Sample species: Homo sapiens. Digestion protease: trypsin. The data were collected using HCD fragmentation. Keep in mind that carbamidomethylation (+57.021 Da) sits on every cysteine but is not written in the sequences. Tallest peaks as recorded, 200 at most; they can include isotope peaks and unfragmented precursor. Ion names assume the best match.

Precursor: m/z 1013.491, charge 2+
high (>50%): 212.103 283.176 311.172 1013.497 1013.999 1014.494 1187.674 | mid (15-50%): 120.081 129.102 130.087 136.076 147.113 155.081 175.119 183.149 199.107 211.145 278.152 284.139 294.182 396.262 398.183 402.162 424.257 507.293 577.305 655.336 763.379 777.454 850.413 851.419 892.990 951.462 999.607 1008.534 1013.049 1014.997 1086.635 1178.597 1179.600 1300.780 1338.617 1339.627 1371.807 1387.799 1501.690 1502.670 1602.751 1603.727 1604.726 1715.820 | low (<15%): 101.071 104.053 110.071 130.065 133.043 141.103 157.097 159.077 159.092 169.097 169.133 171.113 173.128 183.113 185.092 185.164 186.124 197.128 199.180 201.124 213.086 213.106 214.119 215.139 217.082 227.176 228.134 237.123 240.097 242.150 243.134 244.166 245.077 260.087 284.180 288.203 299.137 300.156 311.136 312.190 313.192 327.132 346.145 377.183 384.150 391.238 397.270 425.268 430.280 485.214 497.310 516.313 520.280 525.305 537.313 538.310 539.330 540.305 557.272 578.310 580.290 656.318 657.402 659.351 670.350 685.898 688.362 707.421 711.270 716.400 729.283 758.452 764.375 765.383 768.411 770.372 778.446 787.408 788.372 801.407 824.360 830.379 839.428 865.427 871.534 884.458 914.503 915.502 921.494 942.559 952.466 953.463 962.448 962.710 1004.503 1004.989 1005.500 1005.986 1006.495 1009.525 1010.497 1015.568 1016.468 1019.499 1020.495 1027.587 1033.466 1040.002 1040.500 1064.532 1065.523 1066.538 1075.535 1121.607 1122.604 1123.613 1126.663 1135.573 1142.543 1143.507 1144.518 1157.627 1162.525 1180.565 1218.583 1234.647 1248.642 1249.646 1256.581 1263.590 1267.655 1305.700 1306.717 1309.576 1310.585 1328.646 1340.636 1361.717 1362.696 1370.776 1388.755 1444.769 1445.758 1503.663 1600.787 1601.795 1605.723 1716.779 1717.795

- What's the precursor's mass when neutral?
  Neutral mass: 2024.967 Da; formula: (m/z − 1.00728) × 2.

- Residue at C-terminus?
  Lysine (K)

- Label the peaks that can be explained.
  147.113 = y1 | 278.152 = y2 | 391.238 = y3 | 520.280 = y4 | 577.305 = y5 | 763.379 = y6 | 850.413 = y7 | 951.462 = y8 | 1064.532 = y9 | 1178.597 = y10 | 1338.617 = y11 | 1501.690 = y12 | 1602.751 = y13 | 1715.820 = y14 | 155.081 = b2 | 212.103 = b3 | 311.172 = b4 | 424.257 = b5 | 525.305 = b6 | 688.362 = b7 | 962.448 = b9 | 1075.535 = b10 | 1263.590 = b12 | 129.102 = y1-18 | 130.087 = y1-17 | 507.293 = b6-18 | 670.350 = b7-18 | 830.379 = b8-18 | 283.176 = a4 | 396.262 = a5 | 497.310 = a6 | 1004.989 = precursor-17(2+) | 1013.497 = precursor(2+) | 214.119 = internal GGV | 300.156 = internal GEL | 104.053 = M immonium | 133.043 = C(cam) immonium | 136.076 = Y immonium | 159.092 = W immonium | 213.106 = b3 13C | 284.180 = a4 13C | 578.310 = y5 13C | 851.419 = y7 13C | 952.466 = y8 13C | 953.463 = y8 13C2 | 1013.999 = precursor(2+) 13C | 1014.494 = precursor(2+) 13C2 | 1014.997 = precursor(2+) 13C3 | 1179.600 = y10 13C | 1339.627 = y11 13C | 1340.636 = y11 13C2

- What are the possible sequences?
  - PGGVLTYCNLTSWGELMK (confident, 99%)

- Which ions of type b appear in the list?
  b2, b3, b4, b5, b6, b7, b9, b10 and b12.